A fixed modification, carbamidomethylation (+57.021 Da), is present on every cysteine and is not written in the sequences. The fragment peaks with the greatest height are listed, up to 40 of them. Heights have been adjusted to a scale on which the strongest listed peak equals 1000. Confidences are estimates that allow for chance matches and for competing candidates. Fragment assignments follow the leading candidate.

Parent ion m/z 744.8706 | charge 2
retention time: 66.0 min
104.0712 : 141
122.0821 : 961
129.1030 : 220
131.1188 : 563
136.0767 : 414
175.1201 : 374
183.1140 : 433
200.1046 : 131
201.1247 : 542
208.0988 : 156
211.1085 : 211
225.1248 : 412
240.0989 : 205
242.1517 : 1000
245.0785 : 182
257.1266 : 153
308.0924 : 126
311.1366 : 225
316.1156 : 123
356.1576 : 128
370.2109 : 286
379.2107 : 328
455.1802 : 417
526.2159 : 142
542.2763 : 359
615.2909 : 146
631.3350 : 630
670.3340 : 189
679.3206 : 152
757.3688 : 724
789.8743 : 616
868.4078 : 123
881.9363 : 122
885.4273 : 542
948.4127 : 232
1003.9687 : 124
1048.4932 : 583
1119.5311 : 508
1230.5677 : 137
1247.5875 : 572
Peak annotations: 175.1201 is y1 +R, 379.2107 is y3 +GF, 542.2763 is y4 +Y, 670.3340 is y5 +Q, 757.3688 is y6 +S, 885.4273 is y7 +Q, 1048.4932 is y8 +Y, 1119.5311 is y9 +A, 1247.5875 is y10 +Q, 242.1517 is b2 +IQ, 370.2109 is b3 +Q, 868.4078 is y7-NH3, 1230.5677 is y10-NH3, 615.2909 is y10-H2O++, 679.3206 is y11-H2O++, 225.1248 is b2-NH3, 200.1046 is int. QA, 257.1266 is int. QQ, 136.0767 is imm(Y)
Best candidate: IQQAYQSQYGFR
Confidence: 0.99
Monoisotopic mass: 1487.7157 Da
Precursor error: +7.3 ppm
Bonds covered: 9 of 11
Precursor neutral mass: 1487.727 Da
Stretches of unproven order: I1-Q2, G10-F11

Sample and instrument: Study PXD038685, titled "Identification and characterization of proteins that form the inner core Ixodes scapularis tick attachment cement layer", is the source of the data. The study covers Ixodes scapularis and Oryctolagus cuniculus. Experimental condition: extract: urea protein extract, trypsin digest. Enzyme used for proteolysis: trypsin. The measurements were made on Q Exactive HF.